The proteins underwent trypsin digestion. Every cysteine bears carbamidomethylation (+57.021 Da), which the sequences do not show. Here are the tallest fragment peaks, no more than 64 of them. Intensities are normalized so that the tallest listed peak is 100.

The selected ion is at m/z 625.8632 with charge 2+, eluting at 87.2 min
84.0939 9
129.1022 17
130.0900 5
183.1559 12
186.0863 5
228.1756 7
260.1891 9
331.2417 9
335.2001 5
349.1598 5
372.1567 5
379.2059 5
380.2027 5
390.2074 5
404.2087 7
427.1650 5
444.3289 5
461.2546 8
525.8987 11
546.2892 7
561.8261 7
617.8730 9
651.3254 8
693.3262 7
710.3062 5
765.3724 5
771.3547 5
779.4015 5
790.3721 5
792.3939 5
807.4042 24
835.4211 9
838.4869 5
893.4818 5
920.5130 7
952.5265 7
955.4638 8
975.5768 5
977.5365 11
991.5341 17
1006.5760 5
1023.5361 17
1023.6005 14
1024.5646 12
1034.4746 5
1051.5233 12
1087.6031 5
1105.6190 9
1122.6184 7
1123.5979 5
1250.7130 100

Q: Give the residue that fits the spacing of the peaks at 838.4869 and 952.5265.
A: Taking the difference yields 114.0396, in agreement with asparagine (N), residue mass 114.0429.

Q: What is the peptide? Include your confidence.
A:
1. KVANEQHIALK (confidence 99%)

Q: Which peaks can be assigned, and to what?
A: 129.1022 = y(1)-18, 404.2087 = b(7)^2, 561.8261 = y(10)^2, 790.3721 = b(7)-17, 807.4042 = b(7), 838.4869 = y(7), 920.5130 = b(8), 952.5265 = y(8), 991.5341 = b(9), 1087.6031 = b(10)-17, 1105.6190 = y(10)-17, 1122.6184 = y(10)

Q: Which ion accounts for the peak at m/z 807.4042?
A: What appears at m/z 807.4042 is b(7), namely the first 7 residues (KVANEQH), charge 1+.

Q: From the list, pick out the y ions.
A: y7, y8 and y10.